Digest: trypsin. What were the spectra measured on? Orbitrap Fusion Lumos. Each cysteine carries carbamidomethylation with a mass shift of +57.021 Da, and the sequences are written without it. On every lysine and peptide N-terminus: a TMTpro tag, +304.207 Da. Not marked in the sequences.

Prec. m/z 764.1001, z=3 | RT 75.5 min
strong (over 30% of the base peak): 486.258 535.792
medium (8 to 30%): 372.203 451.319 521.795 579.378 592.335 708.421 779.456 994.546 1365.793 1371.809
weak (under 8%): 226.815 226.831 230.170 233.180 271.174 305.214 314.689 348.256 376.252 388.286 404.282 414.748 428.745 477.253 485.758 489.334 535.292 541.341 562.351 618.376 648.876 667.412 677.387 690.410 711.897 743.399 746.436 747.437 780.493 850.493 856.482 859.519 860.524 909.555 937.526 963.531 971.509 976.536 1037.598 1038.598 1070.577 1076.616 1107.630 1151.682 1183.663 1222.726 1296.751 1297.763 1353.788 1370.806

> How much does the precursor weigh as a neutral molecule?
The expression (m/z − 1.00728) × 3 evaluates to 2289.278 Da.

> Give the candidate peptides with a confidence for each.
VHSDLDVLLGSAAEQK 0.99

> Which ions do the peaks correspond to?
m/z 486.258: b6^2
m/z 535.792: b7^2
m/z 592.335: b8^2
m/z 451.319: y1
m/z 779.456: y4
m/z 994.546: y7
m/z 579.378: y2
m/z 372.203: b4^2
m/z 708.421: y3
m/z 971.509: b6
m/z 428.745: b5^2
m/z 1070.577: b7
m/z 1183.663: b8
m/z 562.351: y2-NH3
m/z 477.253: b6-H2O^2
m/z 850.493: y5
m/z 937.526: y6
m/z 648.876: b9^2
m/z 541.341: b2
m/z 305.214: whole tag
m/z 677.387: b10^2
m/z 404.282: b1
m/z 690.410: y3-H2O
m/z 1107.630: y8
m/z 711.897: b11-H2O^2
m/z 743.399: b4
m/z 1297.763: b9 13C
m/z 976.536: y7-H2O
m/z 314.689: b3^2
m/z 856.482: b5
m/z 1296.751: b9
m/z 271.174: b2^2

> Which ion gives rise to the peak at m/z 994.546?
That's y7 at m/z 994.546, in other words the last 7 residues (GSAAEQK), charge 1+.

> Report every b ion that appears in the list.
b1, b2, b3, b4, b5, b6, b7, b8, b9 and b10.

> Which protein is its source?
Recombinase (Bd2271, Q6MKV6), residues 21 to 36.

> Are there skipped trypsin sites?
Missed sites: 0.